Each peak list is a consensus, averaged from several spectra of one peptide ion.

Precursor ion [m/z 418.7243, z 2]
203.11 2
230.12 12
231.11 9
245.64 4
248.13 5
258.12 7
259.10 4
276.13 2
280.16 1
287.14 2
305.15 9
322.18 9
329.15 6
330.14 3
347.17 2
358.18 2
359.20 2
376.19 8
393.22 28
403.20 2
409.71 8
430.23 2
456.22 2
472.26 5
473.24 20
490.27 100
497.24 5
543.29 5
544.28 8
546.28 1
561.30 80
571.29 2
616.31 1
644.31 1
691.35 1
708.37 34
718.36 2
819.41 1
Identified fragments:
- 322.18: y2
- 393.22: y3
- 490.27: y4
- 245.64: y4++
- 561.30: y5
- 708.37: y6
- 276.13: b2
- 347.17: b3
- 305.15: y2-NH3
- 376.19: y3-NH3
- 472.26: y4-H2O
- 473.24: y4-NH3
- 544.28: y5-NH3
- 691.35: y6-NH3
- 258.12: b2-H2O
- 259.10: b2-NH3
- 329.15: b3-H2O
- 330.14: b3-NH3
- 497.24: b5-H2O
- 644.31: b6-H2O
- 248.13: a2
- 409.71: p-H2O++
Match: QFAPAFR (confidence 0.99)
Formula: C40H57N11O9; Theoretical neutral mass: 835.4341 Da; Matched intensity: 88%; Backbone bonds with an ion: 5 of 6; Residues the ladder does not order: F6-R7

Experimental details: The sample was prepared from Zea mays. The data were collected using CID fragmentation.